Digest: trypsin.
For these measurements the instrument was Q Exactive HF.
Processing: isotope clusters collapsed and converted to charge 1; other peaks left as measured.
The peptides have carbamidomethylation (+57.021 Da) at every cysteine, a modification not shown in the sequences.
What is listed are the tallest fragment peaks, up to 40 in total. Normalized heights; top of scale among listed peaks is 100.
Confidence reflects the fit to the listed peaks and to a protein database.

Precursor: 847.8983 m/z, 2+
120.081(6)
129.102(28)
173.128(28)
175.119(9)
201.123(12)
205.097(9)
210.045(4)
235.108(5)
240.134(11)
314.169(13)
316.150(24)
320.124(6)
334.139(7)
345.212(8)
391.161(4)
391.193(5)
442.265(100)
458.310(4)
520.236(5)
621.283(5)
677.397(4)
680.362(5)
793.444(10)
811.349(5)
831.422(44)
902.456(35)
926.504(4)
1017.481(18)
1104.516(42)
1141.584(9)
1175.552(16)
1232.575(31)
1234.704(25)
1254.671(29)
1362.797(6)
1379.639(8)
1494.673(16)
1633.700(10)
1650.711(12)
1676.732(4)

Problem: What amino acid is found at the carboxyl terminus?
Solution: That is arginine (R).

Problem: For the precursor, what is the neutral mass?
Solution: The calculation (m/z − 1.00728) × 2 returns 1693.782 Da.

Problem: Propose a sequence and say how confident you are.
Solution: TVDFGASDAPLTESER 99%

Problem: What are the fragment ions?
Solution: imm. F 120.08, a2 173.13, y1 175.12, b2 201.12, internal FG 205.10, b3 316.15, internal DFG 320.12, internal DFGA 391.16, y3 391.19, b5 520.24, y5 621.28, y7 831.42, y8 902.46, y9 1017.48, y10 1104.52, b12 1175.55, y12 1232.58, y13 1379.64, y14 1494.67